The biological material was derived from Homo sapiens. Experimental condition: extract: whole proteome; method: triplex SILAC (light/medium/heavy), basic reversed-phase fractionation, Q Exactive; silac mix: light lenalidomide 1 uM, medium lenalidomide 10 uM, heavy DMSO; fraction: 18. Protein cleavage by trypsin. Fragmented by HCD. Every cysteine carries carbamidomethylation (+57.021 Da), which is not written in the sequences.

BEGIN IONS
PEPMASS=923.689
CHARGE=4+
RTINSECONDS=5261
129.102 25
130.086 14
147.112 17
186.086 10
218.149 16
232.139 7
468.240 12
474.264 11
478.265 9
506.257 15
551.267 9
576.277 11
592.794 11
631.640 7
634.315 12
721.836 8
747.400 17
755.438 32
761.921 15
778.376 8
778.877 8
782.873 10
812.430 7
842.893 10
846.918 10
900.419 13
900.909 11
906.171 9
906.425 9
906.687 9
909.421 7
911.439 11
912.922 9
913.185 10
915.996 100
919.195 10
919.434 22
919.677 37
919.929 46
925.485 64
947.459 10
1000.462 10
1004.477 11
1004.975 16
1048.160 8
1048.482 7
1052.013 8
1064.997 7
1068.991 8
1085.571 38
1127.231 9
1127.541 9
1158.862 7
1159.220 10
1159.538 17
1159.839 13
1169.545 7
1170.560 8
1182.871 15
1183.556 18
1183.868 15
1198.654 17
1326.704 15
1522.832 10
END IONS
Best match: ANEDELKRLDEELEDAEKNLGESEIRDAMMAK
Confidence in the match: 0.90
Also possible: none found
Molecular formula: C151H251N43O60S2 | Calculated monoisotopic mass: 3690.7353 Da | Intensity explained: 29% | Source protein: 26S proteasome non-ATPase regulatory subunit 6 (PSMD6, Q15008) | Measured neutral mass: 3690.727 Da | Order not shown by the fragments: A1-N2, E3-D10, N19-E22, S23-E24, I25-D27, A28-M30
Marked peaks: 129.102 (y1-H2O); 919.434 (p-NH3⁴⁺); 147.112 (y1); 1004.975 (y18²⁺ iso1); 218.149 (y2); 130.086 (y1-NH3); 900.419 (b15²⁺); 468.240 (y8²⁺); 911.439 (y16²⁺); 1004.477 (y18²⁺); 576.277 (y10²⁺); 592.794 (b10²⁺); 186.086 (b2); 782.873 (y14²⁺); 846.918 (y15²⁺); 842.893 (b14²⁺); 551.267 (y5); 778.877 (b13²⁺ iso1); 1068.991 (y19²⁺); 778.376 (b13²⁺); 721.836 (b12²⁺); 1158.862 (b30³⁺); 1169.545 (y30³⁺); 631.640 (y17³⁺)